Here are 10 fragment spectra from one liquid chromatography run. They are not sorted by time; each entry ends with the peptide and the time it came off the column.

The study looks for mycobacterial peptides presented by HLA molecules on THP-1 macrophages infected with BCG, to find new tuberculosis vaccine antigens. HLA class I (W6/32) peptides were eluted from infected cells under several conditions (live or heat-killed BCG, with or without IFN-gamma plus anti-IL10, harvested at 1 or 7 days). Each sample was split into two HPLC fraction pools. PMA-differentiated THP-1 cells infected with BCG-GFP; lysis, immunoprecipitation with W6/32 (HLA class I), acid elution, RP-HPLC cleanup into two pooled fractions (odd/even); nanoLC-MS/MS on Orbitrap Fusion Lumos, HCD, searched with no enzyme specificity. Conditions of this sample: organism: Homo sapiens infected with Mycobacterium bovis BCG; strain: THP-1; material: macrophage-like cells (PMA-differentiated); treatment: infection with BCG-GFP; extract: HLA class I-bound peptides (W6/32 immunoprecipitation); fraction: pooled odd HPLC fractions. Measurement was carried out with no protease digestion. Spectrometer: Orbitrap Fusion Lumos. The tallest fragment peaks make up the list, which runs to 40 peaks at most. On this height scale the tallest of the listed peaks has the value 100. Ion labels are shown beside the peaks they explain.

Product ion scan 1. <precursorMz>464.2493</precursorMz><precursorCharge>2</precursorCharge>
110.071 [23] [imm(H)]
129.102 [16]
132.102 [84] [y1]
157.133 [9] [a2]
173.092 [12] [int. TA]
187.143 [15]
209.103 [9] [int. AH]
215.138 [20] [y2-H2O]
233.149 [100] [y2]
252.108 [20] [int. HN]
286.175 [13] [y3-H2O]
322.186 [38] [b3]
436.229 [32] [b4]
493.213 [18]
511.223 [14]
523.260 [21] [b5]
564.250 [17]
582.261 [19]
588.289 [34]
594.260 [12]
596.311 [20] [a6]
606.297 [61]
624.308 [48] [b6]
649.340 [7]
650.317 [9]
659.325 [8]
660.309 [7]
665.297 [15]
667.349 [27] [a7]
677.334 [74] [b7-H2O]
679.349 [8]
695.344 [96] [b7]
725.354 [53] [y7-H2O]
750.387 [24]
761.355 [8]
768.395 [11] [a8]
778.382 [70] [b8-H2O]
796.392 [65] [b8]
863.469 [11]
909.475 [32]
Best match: LAHNSTATL
Certainty: high
RT: 31.7 min

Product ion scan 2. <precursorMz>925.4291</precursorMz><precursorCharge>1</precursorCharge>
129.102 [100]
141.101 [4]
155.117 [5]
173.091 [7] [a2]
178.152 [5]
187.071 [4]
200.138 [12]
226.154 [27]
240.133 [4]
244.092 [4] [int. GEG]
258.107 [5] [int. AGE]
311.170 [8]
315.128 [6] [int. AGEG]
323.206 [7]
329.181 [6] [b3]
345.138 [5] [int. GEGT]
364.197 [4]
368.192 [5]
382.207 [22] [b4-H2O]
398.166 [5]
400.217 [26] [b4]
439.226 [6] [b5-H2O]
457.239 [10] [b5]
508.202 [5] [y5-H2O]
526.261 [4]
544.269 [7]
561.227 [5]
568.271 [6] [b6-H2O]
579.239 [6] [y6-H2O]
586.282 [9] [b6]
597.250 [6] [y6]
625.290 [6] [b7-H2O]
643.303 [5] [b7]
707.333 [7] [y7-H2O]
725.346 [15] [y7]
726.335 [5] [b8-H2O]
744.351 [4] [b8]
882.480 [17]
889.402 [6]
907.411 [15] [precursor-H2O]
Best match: EAKAGEGTY
Certainty: high
RT: 25.7 min

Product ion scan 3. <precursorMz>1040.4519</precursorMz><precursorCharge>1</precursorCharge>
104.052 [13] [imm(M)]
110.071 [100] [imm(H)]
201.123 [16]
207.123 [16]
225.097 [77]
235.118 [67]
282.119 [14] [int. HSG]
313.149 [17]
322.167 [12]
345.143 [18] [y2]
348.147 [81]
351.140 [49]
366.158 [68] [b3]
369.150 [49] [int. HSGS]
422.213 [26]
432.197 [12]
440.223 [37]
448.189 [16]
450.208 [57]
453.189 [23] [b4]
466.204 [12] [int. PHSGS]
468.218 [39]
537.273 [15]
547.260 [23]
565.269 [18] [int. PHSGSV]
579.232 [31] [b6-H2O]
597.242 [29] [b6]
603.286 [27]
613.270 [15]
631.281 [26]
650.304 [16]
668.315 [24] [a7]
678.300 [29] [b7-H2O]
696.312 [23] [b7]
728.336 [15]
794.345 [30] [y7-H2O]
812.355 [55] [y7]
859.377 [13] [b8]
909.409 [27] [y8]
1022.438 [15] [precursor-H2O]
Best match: MPHSGSVYY
Certainty: high
RT: 41.3 min

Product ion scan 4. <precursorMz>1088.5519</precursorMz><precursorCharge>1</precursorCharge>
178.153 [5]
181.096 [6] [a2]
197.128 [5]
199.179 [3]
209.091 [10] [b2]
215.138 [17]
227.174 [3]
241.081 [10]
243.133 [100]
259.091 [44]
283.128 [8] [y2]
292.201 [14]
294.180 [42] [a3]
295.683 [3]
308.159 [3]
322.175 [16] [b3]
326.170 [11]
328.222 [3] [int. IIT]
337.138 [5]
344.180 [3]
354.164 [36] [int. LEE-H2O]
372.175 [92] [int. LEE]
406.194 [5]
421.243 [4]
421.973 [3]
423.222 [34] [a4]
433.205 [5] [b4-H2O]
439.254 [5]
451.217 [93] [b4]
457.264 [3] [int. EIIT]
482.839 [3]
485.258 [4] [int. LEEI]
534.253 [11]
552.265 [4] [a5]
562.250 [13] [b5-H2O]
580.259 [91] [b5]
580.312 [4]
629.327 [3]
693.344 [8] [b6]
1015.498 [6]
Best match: (pyro)-QPLEEIITY
Certainty: high
RT: 82.0 min

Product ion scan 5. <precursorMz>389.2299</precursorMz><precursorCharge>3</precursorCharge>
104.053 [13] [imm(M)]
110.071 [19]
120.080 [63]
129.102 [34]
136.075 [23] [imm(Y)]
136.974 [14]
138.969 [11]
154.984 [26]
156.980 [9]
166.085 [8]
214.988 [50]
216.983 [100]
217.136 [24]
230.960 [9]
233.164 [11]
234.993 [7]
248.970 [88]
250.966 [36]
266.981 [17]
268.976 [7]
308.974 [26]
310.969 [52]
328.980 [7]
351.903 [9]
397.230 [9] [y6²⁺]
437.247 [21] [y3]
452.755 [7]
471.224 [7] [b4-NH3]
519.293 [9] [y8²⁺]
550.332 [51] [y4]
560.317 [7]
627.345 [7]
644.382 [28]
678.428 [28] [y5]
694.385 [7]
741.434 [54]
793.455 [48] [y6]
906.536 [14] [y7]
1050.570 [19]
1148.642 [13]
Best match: KMLDKLRYV
Certainty: high
RT: 42.6 min

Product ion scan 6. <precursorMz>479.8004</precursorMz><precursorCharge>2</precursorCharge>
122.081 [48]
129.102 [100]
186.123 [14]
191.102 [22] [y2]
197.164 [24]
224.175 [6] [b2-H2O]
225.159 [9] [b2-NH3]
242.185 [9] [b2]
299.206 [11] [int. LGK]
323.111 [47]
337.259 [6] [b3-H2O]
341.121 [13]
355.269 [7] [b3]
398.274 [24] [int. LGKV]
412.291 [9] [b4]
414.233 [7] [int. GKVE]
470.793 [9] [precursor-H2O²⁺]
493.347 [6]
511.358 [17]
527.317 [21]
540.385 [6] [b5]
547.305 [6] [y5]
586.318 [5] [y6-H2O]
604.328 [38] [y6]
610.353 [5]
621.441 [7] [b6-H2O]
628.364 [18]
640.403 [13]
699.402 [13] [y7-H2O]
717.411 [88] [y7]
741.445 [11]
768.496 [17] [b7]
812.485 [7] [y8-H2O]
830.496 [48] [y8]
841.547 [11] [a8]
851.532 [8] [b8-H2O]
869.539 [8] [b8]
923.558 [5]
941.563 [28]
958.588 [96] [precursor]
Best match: KLLGKVETA
Certainty: high
RT: 31.6 min

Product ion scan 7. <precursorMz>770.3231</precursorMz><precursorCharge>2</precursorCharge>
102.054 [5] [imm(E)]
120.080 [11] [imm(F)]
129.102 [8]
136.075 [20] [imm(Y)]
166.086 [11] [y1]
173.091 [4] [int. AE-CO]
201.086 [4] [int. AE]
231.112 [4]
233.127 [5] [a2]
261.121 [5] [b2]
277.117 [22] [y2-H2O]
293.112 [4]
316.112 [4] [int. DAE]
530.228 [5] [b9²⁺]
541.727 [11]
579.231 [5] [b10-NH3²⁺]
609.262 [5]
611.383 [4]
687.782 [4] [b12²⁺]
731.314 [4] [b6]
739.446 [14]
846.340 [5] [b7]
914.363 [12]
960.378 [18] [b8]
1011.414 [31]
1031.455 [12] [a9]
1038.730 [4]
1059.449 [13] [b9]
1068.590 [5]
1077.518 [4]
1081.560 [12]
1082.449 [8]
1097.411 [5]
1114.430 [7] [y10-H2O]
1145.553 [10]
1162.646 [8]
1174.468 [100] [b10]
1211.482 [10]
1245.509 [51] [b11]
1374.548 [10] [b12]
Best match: YPFEGHDNVDAEF
Certainty: high
RT: 66.5 min

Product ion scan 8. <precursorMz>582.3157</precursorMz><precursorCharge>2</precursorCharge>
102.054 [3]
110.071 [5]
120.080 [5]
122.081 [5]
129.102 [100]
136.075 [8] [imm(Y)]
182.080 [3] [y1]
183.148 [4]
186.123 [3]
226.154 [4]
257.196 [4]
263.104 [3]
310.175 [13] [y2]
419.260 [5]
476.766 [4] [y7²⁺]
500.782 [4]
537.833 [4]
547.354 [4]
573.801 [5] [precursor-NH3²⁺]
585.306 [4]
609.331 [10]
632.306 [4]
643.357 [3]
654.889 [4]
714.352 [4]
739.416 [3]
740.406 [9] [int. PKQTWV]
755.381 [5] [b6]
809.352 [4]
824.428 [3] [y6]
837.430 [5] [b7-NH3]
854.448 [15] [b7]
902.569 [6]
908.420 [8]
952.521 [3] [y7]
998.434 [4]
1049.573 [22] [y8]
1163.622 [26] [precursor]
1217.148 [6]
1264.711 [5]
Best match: NPKQTWVKY
Certainty: high
RT: 35.8 min

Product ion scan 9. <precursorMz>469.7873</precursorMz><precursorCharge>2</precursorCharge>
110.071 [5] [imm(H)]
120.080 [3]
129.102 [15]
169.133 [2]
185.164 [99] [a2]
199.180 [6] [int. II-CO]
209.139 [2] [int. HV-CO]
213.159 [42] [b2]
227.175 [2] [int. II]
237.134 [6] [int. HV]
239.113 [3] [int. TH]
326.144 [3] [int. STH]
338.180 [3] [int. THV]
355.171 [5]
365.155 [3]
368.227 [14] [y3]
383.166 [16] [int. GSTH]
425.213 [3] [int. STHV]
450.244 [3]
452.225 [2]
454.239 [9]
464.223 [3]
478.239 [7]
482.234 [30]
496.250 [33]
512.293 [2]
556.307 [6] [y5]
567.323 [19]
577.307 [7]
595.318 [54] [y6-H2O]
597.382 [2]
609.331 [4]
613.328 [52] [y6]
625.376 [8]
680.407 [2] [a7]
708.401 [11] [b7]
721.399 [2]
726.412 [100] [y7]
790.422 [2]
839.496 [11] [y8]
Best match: VIIGSTHVL
Certainty: fairly high
Not ruled out: VLIGSSHIL (very low)
The fragments do not clearly separate these candidates.
RT: 54.7 min

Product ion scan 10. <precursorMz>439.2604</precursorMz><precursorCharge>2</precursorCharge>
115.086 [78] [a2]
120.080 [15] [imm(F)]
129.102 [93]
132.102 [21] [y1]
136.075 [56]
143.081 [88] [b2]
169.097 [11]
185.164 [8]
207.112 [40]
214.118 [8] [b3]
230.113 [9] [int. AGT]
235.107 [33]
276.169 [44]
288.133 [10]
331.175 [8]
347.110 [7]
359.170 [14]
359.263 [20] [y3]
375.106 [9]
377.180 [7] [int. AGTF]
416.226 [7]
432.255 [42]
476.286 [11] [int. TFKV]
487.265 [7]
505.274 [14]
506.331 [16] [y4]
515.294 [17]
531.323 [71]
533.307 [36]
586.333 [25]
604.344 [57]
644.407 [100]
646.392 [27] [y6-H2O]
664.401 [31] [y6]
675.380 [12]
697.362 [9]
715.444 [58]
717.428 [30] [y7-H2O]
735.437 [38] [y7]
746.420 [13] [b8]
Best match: AAAGTFKVL
Certainty: high
RT: 50.7 min